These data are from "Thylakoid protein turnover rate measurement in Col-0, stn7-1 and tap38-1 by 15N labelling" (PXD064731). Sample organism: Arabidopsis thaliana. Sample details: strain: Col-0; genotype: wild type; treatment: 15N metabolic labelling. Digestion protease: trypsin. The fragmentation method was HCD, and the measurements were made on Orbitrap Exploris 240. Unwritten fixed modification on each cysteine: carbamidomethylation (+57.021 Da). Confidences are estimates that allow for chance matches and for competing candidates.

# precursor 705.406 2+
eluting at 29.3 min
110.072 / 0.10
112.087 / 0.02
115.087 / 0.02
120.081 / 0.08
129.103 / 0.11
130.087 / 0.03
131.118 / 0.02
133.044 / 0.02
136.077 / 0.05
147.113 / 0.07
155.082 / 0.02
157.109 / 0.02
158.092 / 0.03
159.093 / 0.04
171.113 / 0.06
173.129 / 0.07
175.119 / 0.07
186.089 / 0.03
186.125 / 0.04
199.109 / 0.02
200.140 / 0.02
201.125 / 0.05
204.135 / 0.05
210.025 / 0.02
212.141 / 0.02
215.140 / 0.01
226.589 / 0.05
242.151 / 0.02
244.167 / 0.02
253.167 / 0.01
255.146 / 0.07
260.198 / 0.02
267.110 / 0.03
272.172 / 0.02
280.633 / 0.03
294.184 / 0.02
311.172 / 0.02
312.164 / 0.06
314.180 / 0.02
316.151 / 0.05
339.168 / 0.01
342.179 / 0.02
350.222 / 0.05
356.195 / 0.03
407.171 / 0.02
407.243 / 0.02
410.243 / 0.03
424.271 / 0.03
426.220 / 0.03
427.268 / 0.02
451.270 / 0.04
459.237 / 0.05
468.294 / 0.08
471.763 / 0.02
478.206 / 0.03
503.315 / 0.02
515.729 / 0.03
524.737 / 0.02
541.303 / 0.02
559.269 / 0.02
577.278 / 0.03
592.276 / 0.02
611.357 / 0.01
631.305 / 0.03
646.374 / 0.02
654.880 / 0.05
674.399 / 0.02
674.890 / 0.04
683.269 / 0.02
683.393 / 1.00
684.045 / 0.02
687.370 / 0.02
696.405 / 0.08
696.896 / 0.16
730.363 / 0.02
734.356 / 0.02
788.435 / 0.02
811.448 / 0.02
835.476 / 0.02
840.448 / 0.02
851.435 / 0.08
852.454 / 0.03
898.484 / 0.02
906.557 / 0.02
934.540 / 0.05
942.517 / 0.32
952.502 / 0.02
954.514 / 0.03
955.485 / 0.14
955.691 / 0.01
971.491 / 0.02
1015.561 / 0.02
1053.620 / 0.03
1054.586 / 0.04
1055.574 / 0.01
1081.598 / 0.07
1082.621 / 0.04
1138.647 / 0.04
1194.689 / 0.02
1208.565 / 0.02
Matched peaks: {"y10": 942.517, "precursor-NH3^2": 696.896, "Imm-F": 120.081, "b4": 468.294, "precursor-H2O^2": 696.405, "y2-NH3": 255.146, "y1": 175.119, "b11": 1081.598, "y3-NH3": 312.164, "a2": 171.113, "b10": 934.540, "y13^2": 654.880, "y4-NH3": 459.237, "b12": 1138.647, "b4-NH3": 451.270, "y1-NH3": 158.092, "a11": 1053.620, "b2": 199.109, "Imm-R-NH3": 112.087, "b9": 835.476, "y8": 788.435, "a10": 906.557, "y10^2": 471.763, "b11^2": 541.303, "y2": 272.172, "y1-H2O": 157.109, "y13-NH3^2": 646.374, "b3-H2O": 294.184, "y12-NH3": 1194.689, "y6": 674.399}
Plausible peptides:
#1 TPLRPGGGVVFGPR - 99%
Chemical formula: C64H104N20O16 | Precursor neutral mass: 1408.797 Da